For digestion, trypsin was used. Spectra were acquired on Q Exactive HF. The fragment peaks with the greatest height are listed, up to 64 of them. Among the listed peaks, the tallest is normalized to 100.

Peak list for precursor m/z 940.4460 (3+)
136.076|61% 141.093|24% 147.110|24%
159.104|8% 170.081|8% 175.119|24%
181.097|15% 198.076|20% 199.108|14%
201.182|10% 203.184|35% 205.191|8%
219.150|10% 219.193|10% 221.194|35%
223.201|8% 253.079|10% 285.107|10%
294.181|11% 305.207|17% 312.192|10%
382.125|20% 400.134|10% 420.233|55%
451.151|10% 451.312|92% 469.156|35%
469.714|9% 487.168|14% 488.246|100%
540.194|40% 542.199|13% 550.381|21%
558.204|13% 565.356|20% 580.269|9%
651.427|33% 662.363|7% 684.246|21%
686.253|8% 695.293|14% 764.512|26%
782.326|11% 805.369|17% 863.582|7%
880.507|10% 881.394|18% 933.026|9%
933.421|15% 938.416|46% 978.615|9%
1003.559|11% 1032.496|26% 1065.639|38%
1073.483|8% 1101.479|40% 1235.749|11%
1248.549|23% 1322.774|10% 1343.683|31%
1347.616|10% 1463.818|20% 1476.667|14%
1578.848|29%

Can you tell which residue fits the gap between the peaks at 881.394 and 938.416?
Measured gap 57.022 versus residue mass 57.021: a match to glycine (G).

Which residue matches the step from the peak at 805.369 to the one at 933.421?
gap=128.052; residue=glutamine (Q); residue mass=128.059

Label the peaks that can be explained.
136.076 imm. Y | 175.119 y1 | 294.181 internal PTI-H2O | 312.192 internal PTI | 488.246 y4 | 580.269 b2 | 695.293 b3 | 782.326 b4 | 805.369 y7 | 881.394 b5 | 933.421 y8 | 938.416 b6 | 1032.496 y9 | 1073.483 a7 | 1101.479 b7 | 1248.549 b8 | 1343.683 y12 | 1347.616 b9 | 1476.667 b10

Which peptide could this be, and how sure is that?
- (+304.21)-C(+57.02)DDSVGYFVEPTIVQTTDPTDR (confidence 99%)

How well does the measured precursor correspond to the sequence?
From the calculated m/z, 940.4497, an error of -4.0 ppm follows.

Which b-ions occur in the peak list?
b2, b3, b4, b5, b6, b7, b8, b9 and b10.